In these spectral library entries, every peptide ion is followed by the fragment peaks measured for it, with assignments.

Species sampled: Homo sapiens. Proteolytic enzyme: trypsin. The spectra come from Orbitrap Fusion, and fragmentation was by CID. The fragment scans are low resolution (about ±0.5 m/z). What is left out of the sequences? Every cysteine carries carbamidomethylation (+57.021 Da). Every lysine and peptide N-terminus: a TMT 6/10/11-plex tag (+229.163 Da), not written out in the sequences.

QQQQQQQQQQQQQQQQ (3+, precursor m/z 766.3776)
257.08   13% = y2-H2O
275.08   12% = y2
368.10   23%
385.22   24%
386.08   18%
403.18   16% = y3
499.83   12% = b6²⁺
513.25   30% = y4-H2O
514.22   17%
531.23   29% = y4
563.78   31% = b7²⁺
627.90   29% = b8²⁺
641.33   21% = y5-H2O
659.33   21% = y5
675.27   17%
691.91   43% = b9²⁺
712.04   14%
717.77   36%
742.34   22% = b4
748.45   15%
755.13   21%
755.99   36% = b10²⁺
787.44   16% = y6
820.01   60% = b11²⁺
870.44   31% = b5
884.06   56% = b12²⁺
885.15   15%
897.45   17% = y7-H2O or y14-H2O²⁺
898.52   14%
915.44   22% = y7
948.18   63% = b13²⁺
998.48   25% = b6
1012.23   97% = b14²⁺
1043.45   22% = y8
1067.49   15%
1076.22   100% = b15²⁺
1126.58   19% = b7
1149.08   14%
1171.55   13% = y9
1254.66   15% = b8
Certainty: 99%